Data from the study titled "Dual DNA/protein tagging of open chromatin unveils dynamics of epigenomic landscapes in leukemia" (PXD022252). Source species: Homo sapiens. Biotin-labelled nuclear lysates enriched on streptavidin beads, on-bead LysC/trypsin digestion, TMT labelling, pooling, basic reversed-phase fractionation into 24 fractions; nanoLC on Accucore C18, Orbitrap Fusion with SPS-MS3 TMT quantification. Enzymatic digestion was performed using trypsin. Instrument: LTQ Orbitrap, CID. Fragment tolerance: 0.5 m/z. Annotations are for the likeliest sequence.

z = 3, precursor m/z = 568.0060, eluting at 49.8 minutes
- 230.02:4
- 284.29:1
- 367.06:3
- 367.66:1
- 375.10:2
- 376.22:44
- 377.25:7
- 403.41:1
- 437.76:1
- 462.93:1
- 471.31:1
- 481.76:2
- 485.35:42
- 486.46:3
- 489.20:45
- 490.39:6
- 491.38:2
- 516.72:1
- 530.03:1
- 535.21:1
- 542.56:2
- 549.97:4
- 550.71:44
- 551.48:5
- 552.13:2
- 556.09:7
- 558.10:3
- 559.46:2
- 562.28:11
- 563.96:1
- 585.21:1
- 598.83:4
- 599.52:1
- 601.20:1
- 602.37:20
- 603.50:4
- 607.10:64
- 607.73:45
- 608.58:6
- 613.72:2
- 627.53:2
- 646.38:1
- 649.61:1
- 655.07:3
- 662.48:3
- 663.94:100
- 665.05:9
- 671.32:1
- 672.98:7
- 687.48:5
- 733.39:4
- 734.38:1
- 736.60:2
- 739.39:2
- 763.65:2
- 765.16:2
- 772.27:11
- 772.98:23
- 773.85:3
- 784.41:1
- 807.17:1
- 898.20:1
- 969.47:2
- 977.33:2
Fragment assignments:
376.22,y1 +K(+229.16)
489.20,y2 +I
602.37,y3 +L
733.39,y4 +M
552.13,y8^2+
672.98,y10^2+ +NQ
969.47,b7
485.35,b7^2+
550.71,b8^2+ +M
607.10,b9^2+ +L
663.94,b10^2+ +I
562.28,p-H2O^3+
377.25,y1 M+1
490.39,y2 M+1
603.50,y3 M+1
734.38,y4 M+1
Potential peptides:
1) (+229.16)-QNQALNAMLIK(+229.16), 0.99
Chemical formula: C69[13C]8H134N18[15N]2O20S; Precursor error: -3.0 ppm; Explained intensity: 68%; Bonds covered: 6 of 10; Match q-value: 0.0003; Protein match: CDK5 regulatory subunit-associated protein 2 (CDK5RAP2, Q96SN8); Observed mass: 1700.996 Da; Stretches of unproven order: N2-Q3, A4-A7